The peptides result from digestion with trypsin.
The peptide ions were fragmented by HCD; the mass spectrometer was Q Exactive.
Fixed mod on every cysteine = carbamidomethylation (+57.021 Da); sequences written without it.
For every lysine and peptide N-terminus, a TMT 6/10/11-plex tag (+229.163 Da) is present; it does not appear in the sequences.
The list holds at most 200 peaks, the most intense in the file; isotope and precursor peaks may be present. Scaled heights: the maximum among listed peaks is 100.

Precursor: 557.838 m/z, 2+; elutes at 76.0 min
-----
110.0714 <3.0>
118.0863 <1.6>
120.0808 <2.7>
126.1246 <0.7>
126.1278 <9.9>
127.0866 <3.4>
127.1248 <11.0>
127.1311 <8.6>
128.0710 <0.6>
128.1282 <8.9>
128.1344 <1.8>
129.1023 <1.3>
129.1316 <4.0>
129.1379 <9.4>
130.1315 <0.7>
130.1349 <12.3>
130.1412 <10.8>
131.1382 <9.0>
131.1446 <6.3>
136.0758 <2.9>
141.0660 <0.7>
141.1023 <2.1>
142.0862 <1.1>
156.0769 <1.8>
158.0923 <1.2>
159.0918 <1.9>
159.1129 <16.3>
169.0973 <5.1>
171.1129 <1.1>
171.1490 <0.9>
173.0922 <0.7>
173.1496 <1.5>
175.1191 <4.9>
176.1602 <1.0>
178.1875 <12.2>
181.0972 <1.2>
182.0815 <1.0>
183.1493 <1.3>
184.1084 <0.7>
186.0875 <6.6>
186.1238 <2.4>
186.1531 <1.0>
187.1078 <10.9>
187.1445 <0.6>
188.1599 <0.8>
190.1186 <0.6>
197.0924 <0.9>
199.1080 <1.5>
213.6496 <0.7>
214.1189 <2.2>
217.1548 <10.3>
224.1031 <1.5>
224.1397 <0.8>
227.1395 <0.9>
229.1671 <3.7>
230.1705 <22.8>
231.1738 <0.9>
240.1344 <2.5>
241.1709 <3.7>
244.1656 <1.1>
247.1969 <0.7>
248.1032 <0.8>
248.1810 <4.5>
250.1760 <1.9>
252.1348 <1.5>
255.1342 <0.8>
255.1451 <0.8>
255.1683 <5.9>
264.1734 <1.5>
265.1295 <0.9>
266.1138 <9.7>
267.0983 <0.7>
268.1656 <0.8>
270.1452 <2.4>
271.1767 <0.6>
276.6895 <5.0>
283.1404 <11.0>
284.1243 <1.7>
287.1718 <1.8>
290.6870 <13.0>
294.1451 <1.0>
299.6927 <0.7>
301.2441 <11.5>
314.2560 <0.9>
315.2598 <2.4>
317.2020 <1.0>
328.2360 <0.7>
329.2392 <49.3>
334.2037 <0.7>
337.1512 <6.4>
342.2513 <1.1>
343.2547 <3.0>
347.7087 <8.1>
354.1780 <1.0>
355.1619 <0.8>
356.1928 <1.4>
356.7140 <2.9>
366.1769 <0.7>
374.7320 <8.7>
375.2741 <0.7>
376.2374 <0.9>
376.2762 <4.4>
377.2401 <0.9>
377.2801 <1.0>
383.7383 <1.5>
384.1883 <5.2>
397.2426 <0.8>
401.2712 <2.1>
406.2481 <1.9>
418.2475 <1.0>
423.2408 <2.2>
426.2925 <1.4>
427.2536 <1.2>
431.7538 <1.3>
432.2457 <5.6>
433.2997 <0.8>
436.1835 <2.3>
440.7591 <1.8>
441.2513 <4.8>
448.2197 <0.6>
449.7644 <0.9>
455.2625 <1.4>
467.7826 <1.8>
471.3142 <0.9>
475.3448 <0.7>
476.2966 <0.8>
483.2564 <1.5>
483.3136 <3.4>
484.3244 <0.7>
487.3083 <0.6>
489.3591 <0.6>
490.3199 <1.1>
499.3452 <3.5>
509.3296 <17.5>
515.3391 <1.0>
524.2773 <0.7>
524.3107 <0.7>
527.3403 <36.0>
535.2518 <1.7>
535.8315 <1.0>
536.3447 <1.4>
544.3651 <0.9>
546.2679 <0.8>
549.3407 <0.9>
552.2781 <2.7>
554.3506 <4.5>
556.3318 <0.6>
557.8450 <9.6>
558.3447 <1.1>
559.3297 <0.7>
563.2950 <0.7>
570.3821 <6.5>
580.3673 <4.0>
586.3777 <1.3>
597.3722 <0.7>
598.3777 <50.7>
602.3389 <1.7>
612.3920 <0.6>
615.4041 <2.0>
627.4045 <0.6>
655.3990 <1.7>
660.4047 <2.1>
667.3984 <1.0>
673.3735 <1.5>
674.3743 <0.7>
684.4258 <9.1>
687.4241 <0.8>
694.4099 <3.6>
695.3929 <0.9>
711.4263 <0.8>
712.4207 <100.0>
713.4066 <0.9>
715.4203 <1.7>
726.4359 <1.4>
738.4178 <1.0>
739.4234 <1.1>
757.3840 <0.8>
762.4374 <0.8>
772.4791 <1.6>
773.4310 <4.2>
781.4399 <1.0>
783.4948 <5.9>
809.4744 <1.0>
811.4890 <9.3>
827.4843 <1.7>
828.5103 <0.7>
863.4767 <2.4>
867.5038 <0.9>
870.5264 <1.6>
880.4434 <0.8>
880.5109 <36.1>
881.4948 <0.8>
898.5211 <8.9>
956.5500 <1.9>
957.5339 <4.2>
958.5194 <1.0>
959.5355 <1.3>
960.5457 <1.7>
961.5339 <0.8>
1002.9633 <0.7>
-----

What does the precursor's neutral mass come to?
Mass (neutral) 1113.661 Da, computed as (m/z − 1.00728) × 2.

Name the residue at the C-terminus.
That is valine (V).

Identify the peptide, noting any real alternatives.
VPTANVSVV (99%)

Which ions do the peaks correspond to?
712.4207 b5; 598.3777 b4; 329.2392 b1; 880.5109 b7-H2O; 527.3403 b3; 230.1705 whole tag; 509.3296 b3-H2O; 159.1129 internal VS-CO; 130.1349 reporter ion; 301.2441 a1; 127.1248 reporter ion; 187.1078 internal VS; 130.1412 reporter ion; 217.1548 y2; 126.1278 reporter ion; 129.1379 reporter ion; 811.4890 b6; 684.4258 a5; 131.1382 reporter ion; 898.5211 b7; 128.1282 reporter ion; 127.1311 reporter ion; 186.0875 internal AN; 570.3821 a4; 131.1446 reporter ion; 783.4948 a6; 384.1883 internal PTAN; 169.0973 internal VS-H2O; 129.1316 reporter ion; 580.3673 b4-H2O; 694.4099 b5-H2O; 499.3452 a3; 270.1452 internal PTA; 186.1238 internal NV-CO; 214.1189 internal NV; 128.1344 reporter ion; 118.0863 y1; 870.5264 a7; 199.1080 internal PT; 252.1348 internal PTA-H2O; 483.2564 internal PTANV; 426.2925 b2; 181.0972 internal PT-H2O; 158.0923 internal AN-CO; 171.1129 internal PT-CO; 231.1738 whole tag isotope; 695.3929 b5-NH3; 881.4948 b7-NH3; 173.0922 internal TA; 126.1246 reporter ion; 130.1315 reporter ion